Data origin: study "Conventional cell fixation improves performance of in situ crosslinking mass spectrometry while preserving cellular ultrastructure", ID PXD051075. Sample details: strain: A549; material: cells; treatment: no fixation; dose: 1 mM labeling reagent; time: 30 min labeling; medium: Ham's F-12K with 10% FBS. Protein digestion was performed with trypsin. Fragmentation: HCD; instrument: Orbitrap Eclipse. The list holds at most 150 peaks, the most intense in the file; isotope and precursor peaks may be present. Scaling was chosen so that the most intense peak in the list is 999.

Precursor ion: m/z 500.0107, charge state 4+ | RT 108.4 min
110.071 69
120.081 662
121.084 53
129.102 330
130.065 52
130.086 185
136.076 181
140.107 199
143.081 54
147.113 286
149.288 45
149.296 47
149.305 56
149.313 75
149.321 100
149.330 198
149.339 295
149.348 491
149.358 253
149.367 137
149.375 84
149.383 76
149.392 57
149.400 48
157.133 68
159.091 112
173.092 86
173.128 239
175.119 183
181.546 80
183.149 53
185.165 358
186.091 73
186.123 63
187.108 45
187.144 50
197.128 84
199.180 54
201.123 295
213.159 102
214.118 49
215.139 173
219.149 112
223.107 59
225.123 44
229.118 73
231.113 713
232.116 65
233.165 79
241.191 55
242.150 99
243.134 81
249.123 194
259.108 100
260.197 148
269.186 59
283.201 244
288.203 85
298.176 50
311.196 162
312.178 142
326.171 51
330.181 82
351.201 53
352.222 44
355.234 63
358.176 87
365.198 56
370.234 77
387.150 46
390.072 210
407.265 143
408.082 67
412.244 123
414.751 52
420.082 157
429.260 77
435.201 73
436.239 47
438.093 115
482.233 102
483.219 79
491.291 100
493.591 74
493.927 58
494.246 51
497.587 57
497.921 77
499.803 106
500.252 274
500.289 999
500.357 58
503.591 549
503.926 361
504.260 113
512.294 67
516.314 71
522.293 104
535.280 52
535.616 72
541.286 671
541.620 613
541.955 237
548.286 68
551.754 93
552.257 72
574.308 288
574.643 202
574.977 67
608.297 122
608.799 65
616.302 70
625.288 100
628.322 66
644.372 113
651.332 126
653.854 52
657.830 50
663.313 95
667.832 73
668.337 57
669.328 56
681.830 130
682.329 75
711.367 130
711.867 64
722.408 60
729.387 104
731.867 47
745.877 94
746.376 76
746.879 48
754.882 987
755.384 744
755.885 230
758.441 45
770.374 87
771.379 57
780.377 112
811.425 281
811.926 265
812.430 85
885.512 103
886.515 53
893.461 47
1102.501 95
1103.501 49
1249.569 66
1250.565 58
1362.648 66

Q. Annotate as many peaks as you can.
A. 120.081 imm F; 121.084 imm F M+1; 129.102 y1-H2O; 130.086 y1-NH3; 147.113 y1; 249.123 a2; 259.108 b2-H2O; 260.197 y2; 326.171 y5++; 358.176 b3-H2O; 407.265 y3; 436.239 y10+++; 503.591 y12+++; 503.926 y12+++ M+1; 504.260 y12+++ M+2; 522.293 y4; 541.286 y13+++; 541.620 y13+++ M+1; 541.955 y13+++ M+2; 574.308 y14+++; 574.643 y14+++ M+1; 574.977 y14+++ M+2; 651.332 y5; 653.854 y10++; 711.367 y11++; 711.867 y11++ M+1; 745.877 y12-H2O++; 746.376 y12-H2O++ M+1; 746.879 y12-H2O++ M+2; 754.882 y12++; 755.384 y12++ M+1; 755.885 y12++ M+2; 780.377 y6; 811.425 y13++; 811.926 y13++ M+1; 812.430 y13++ M+2; 893.461 y7

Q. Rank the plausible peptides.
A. EFVISDRKELEEDFIK - 99%

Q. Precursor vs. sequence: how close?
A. By calculation the m/z is 500.0111, which means an error of -0.8 ppm.

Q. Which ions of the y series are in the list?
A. y1, y2, y3, y4, y5, y6, y7, y10, y11, y12, y13 and y14.

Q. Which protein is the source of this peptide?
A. Coactosin-like protein (COTL1, Q14019, Homo sapiens), residues 111 to 126.